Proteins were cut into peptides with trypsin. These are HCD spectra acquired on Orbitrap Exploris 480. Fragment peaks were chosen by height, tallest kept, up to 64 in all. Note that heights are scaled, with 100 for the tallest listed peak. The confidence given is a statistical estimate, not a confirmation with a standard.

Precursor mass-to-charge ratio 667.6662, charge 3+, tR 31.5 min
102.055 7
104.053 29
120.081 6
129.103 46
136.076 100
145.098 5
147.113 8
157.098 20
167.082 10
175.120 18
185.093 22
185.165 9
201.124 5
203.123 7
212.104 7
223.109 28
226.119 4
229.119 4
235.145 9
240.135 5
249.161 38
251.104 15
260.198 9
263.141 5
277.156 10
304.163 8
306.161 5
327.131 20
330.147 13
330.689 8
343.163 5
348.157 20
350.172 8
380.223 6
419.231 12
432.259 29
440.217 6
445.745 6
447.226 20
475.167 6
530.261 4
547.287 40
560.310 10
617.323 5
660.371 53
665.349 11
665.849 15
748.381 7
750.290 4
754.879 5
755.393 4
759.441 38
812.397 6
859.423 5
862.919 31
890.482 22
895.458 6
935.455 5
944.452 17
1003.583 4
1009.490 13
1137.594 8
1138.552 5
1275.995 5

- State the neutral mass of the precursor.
  Take the m/z, subtract 1.00728, multiply what remains by 3, and you get 1999.977 Da.

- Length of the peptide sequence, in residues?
  Residue count: 16.

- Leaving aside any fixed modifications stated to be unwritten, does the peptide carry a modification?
  Negative.

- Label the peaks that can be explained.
  102.055 [E immonium], 120.081 [F immonium], 129.103 [y1-18], 136.076 [Y immonium], 147.113 [y1], 249.161 [a2], 260.198 [y2], 277.156 [b2], 475.167 [int(TDEE)], 617.323 [y10-17(2+)], 748.381 [y6], 754.879 [y12(2+)], 812.397 [y13(2+)], 862.919 [y14(2+)], 895.458 [y7], 935.455 [y15-18(2+)], 944.452 [y15(2+)], 1009.490 [y8], 1137.594 [y9]

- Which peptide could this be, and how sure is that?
  IYTDEELKNFTEEELK
Conf.: 0.99

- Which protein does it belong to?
  Dissimilatory sulfite reductase alpha subunit (SAMN02745219_00872, A0A1M6D9M2, Desulfofundulus thermosubterraneus), residues 18 to 33.